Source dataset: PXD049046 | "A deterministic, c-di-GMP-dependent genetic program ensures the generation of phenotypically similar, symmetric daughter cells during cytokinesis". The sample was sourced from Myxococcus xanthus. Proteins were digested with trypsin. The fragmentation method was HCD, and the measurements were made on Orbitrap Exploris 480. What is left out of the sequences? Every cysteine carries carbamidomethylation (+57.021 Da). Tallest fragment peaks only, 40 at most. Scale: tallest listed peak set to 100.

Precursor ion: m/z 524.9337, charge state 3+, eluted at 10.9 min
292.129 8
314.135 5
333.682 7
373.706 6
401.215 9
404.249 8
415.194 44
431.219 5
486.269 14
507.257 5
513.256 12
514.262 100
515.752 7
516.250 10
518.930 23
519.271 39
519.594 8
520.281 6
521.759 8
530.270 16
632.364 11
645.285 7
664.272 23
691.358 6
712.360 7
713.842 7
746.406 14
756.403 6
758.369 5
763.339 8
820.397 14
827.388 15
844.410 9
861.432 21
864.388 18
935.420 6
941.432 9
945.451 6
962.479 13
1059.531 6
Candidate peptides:
1. REEVPTDNLDKEK	0.99
Mods: none | Formula: C65H109N19O26 | Monoisotopic mass: 1571.7791 Da | Intensity explained: 63% | Bond coverage: 8 of 12 | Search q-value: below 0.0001 | Source protein: Elongation factor Ts (tsf, Q1D1I0) | Organism: Myxococcus xanthus | Precursor neutral mass: 1571.779 Da | Order not shown by the fragments: R1-E3, L9-D10, K11-E12
Ions assigned:
292.129 8 unknown
314.135 5 internal-PTD
333.682 7 unknown
373.706 6 y6++
401.215 9 unknown
404.249 8 y3
415.194 44 b3
431.219 5 y7++
486.269 14 a4
507.257 5 unknown
513.256 12 unknown
514.262 100 b4
515.752 7 unknown
516.250 10 unknown
518.930 23 parent-H2O+++
519.271 39 unknown
519.594 8 unknown
520.281 6 unknown
521.759 8 y9-NH3++
530.270 16 y9++
632.364 11 y5
645.285 7 unknown
664.272 23 unknown
691.358 6 unknown
712.360 7 b6
713.842 7 b12++
746.406 14 y6
756.403 6 unknown
758.369 5 unknown
763.339 8 unknown
820.397 14 unknown
827.388 15 b7
844.410 9 y7-NH3
861.432 21 y7
864.388 18 unknown
935.420 6 unknown
941.432 9 b8
945.451 6 y8-NH3
962.479 13 y8
1059.531 6 y9